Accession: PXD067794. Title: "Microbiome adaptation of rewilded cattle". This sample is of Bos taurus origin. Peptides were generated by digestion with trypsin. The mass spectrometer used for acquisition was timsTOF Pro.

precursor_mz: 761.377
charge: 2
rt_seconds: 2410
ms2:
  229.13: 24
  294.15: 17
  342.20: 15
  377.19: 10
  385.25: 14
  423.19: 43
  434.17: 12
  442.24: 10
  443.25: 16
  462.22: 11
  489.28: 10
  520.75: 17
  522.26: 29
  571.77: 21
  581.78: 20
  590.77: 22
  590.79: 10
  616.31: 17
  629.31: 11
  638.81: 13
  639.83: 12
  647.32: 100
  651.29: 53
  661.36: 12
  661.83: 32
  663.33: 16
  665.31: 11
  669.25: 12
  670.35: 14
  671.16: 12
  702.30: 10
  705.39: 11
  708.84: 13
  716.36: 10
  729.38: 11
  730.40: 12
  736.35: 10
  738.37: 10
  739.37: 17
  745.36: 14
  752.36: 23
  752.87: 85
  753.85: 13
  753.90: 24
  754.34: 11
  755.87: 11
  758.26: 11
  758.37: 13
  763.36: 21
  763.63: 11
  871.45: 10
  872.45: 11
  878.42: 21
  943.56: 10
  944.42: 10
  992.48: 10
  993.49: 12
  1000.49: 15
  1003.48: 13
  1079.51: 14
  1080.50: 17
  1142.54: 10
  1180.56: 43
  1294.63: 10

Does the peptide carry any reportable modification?
Yes. Present: oxidation on M13.

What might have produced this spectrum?
DILTSNNIEVEKM[Oxidation], probability 0.99

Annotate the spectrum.
294.15 [y2], 342.20 [b3], 423.19 [y3], 443.25 [b4], 522.26 [y4], 581.78 [y10-H2O++], 590.77 [y10++], 638.81 [y11-NH3++], 647.32 [y11++], 651.29 [y5], 670.35 [b12-NH3++], 729.38 [p-CH4SO++], 752.36 [p-H2O++], 752.87 [p-NH3++], 758.37 [b7], 871.45 [b8], 878.42 [y7], 992.48 [y8], 1000.49 [b9], 1079.51 [y9], 1180.56 [y10]